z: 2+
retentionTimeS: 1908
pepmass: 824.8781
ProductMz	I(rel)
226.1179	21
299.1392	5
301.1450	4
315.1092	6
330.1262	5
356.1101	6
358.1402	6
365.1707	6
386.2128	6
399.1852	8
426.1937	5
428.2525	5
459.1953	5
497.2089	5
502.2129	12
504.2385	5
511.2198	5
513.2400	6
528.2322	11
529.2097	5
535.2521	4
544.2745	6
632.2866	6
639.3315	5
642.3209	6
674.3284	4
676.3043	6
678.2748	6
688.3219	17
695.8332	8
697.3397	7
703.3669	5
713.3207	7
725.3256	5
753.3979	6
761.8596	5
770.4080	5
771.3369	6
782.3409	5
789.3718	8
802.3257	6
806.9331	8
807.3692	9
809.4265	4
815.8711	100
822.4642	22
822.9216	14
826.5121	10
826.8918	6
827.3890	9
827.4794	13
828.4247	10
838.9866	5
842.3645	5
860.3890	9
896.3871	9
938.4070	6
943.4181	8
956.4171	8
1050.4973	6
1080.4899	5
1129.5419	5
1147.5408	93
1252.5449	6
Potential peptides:
1. EEDKPNFTGSFYSK [near certain]
Molecular formula: C74H105N17O26 | Monoisotopic mass: 1647.7417 Da | Cleavages seen: 8 of 13 | Observed mass: 1647.742 Da | Order taken from the database: D3-K4, G9-S10, Y12-K14
Ion assignments: 356.1101 [b3-H2O], 502.2129 [b4], 544.2745 [y4], 688.3219 [y6], 695.8332 [y12++], 713.3207 [b6], 789.3718 [y7], 815.8711 [precursor-H2O++], 842.3645 [b7-H2O], 860.3890 [b7], 943.4181 [b8-H2O], 1050.4973 [y9], 1129.5419 [y10-H2O], 1147.5408 [y10], 1252.5449 [b11]

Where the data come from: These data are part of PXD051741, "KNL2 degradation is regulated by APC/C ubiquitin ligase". Material from Arabidopsis thaliana was analysed. Sample conditions: extract: IgG bead affinity purification, in-gel tryptic digest. enzyme=trypsin. Data were collected on maXis.